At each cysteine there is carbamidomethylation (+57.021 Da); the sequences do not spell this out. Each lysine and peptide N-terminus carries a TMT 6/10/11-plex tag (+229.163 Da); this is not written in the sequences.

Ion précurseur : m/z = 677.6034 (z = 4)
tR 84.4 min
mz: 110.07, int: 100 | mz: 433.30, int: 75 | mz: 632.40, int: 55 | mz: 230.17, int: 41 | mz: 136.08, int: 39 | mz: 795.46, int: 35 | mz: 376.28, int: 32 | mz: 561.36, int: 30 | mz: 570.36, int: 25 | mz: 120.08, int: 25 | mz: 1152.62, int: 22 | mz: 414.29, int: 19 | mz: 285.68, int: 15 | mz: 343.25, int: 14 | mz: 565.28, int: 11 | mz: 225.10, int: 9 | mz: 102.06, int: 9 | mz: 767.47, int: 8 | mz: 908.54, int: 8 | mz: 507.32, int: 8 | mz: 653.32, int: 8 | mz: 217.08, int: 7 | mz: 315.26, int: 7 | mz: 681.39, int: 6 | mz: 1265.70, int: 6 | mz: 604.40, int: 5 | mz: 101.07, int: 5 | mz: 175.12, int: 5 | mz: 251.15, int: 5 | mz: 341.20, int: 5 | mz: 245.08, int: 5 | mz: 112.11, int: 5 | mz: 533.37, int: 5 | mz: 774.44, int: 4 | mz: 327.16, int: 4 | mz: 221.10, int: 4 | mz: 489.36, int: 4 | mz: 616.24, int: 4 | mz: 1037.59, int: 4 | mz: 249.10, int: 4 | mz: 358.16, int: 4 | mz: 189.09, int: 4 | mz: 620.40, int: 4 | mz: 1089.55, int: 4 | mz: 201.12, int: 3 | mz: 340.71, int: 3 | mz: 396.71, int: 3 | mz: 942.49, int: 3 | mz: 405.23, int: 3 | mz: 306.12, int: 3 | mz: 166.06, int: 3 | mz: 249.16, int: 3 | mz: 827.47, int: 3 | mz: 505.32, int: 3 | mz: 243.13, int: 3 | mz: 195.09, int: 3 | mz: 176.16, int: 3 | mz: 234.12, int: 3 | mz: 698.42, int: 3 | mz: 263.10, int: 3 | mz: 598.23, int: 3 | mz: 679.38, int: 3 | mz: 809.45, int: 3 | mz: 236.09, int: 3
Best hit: LAFAYLEDLHSEFDEQHGK
P(correct): 99%
Molecular formula: C118[13C]8H185N27[15N]2O37
Intensity explained: 88%
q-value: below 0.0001
Protein: Vesicle-trafficking protein SEC22b (Sec22b, O08547)
Position in protein: 83-101
Taxon: Mus musculus
Precursor neutral mass: 2706.384 Da
Annotated peaks:
- 376.28: y1
- 433.30: y2
- 570.36: y3
- 285.68: y3^2
- 698.42: y4
- 827.47: y5
- 942.49: y6
- 1089.55: y7
- 653.32: y9^2
- 343.25: b1
- 414.29: b2
- 561.36: b3
- 632.40: b4
- 795.46: b5
- 908.54: b6
- 1037.59: b7
- 1152.62: b8
- 1265.70: b9
- 681.39: y4-NH3
- 341.20: y4-NH3^2
- 809.45: y5-H2O
- 405.23: y5-H2O^2
- 315.26: a1
- 533.37: a3
- 604.40: a4
- 767.47: a5
- 189.09: internal SE-CO
- 195.09: internal HG
- 217.08: internal SE
- 225.10: internal HS
- 243.13: internal LE
- 245.08: internal ED
- 251.15: internal LH
- 263.10: internal FD
- 358.16: internal LED
- 101.07: imm(Q)
- 102.06: imm(E)
- 110.07: imm(H)
- 120.08: imm(F)
- 136.08: imm(Y)
- 230.17: cleaved tag

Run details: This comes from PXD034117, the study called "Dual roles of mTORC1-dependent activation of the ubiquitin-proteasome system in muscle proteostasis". Species of origin: Mus musculus. Sample conditions: material: skeletal muscle. Proteins were subjected to digestion with trypsin. Acquired on Q Exactive HF.